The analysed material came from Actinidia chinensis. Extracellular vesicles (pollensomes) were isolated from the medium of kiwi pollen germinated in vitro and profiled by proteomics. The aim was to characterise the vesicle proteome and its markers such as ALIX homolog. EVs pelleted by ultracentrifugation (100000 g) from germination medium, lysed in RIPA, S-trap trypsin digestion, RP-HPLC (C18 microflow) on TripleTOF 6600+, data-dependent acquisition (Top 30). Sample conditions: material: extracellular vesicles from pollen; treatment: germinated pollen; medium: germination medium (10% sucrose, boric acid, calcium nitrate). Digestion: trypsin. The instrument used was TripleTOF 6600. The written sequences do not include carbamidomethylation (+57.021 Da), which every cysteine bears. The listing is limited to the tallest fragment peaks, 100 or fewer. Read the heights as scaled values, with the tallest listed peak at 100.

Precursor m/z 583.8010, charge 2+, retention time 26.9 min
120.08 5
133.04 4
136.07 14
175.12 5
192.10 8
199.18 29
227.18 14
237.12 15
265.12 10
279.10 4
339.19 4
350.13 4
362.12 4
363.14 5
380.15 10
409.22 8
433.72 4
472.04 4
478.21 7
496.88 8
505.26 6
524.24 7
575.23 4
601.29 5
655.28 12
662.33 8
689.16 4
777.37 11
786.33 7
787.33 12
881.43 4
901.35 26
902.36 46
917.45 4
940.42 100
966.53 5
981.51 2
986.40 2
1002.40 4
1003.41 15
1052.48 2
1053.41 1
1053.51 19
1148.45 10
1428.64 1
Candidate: ILYDAIDESK (confidence 99%)
Modifications: none
Calculated monoisotopic mass: 1165.5867 Da
Precursor error: +0.7 ppm
Explained intensity: 43%
Bonds covered: 5 of 9
Measured neutral mass: 1165.587 Da
Ions assigned: 478.21 y4, 662.33 y6, 777.37 y7, 940.42 y8, 1053.51 y9, 227.18 b2, 505.26 b4, 199.18 a2, 136.07 imm Y